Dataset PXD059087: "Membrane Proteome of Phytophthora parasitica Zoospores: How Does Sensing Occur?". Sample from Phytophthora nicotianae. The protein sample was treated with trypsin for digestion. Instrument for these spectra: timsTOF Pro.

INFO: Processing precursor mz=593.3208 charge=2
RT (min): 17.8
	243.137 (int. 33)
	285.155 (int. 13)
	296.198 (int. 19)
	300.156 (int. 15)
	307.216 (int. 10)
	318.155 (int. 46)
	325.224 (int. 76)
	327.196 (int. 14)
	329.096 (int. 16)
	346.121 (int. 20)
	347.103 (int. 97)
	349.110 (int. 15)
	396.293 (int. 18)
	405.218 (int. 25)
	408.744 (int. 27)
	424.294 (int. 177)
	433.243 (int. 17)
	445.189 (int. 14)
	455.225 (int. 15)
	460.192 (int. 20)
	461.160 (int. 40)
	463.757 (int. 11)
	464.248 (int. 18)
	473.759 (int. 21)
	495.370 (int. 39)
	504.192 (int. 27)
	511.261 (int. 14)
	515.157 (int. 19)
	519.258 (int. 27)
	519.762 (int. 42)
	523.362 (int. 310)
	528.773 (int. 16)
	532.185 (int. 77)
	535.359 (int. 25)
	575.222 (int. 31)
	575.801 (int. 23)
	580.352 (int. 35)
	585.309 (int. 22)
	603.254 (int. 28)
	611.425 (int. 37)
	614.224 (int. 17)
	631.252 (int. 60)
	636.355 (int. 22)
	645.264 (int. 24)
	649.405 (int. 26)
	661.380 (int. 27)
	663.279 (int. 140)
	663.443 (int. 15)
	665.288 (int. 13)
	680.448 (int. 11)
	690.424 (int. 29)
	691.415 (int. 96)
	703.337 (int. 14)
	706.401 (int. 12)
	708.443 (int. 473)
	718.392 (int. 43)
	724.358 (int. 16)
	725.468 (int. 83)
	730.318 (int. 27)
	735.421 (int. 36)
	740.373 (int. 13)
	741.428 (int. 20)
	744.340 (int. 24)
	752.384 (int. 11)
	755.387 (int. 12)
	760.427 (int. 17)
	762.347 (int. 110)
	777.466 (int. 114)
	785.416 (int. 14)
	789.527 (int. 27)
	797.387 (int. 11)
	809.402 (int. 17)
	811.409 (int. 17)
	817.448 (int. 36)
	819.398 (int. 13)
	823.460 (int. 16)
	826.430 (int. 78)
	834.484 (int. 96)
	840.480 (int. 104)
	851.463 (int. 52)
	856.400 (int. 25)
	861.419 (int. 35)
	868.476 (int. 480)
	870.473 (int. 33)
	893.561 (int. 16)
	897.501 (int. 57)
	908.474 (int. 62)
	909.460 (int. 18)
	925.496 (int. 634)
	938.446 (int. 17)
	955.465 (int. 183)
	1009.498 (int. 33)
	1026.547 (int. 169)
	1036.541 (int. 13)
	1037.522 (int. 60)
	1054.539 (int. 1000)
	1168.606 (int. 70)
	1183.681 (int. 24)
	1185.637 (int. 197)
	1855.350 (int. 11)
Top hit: KPVVVANC[Carbamidomethyl]GEL
Reliability: firm, 99%
Close rivals: none close
Elemental formula: C51H88N14O16S; Calculated monoisotopic mass: 1184.6223 Da; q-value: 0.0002; Order not shown by the fragments: K1-V3, A6-N7
Ions assigned: y_6 (663.28), y_7 +V (762.35), y_8 +V (861.42), b_3 +KPV (325.22), b_4 +V (424.29), b_5 +V (523.36), b_7 +AN (708.44), b_8 +C[Carbamidomethyl] (868.48), b_9 +G (925.50), b_10 +E (1054.54), y_2-H2O (243.14), y_3-H2O (300.16), y_4-H2O (460.19), y_6-H2O (645.26), y_7-H2O (744.34), b_3-H2O (307.22), b_7-NH3 (691.42), b_9-NH3 (908.47), b_10-NH3 (1037.52), b_10-NH3(2+) (519.26), a_5 (495.37), a_7 (680.45), a_8 (840.48), a_9 (897.50), a_10 (1026.55), p (1185.64), int VAN (285.16), int PVV (296.20), int ANC[Carbamidomethyl] (346.12), int C[Carbamidomethyl]GE (347.10), int VANC[Carbamidomethyl] (445.19), int PVVVAN (580.35)